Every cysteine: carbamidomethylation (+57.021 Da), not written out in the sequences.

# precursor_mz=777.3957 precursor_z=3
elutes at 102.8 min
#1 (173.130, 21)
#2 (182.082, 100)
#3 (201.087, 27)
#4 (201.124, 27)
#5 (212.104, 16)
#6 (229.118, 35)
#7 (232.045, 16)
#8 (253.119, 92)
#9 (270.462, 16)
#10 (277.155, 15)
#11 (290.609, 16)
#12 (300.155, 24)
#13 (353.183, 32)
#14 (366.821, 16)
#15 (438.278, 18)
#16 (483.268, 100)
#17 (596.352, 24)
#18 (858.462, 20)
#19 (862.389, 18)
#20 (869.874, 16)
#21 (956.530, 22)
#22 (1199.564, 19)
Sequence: DIAELVASMTDVEVNFIPNPR
ID confidence: good
PTMs: none; Backbone bonds with an ion: 5 of 20; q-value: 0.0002; Neutral mass: 2329.165 Da
Fragment ions: 483.268 [y4], 596.352 [y5 +I], 956.530 [y8 +VNF], 229.118 [b2 +DI], 300.155 [b3 +A], 201.124 [a2]

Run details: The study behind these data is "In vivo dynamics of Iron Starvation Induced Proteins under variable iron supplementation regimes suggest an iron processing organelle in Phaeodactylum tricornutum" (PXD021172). The sample was taken from Phaeodactylum tricornutum. Experimental condition: material: cells. Digestion protease: trypsin. Measurements were performed with Q Exactive Plus as the instrument.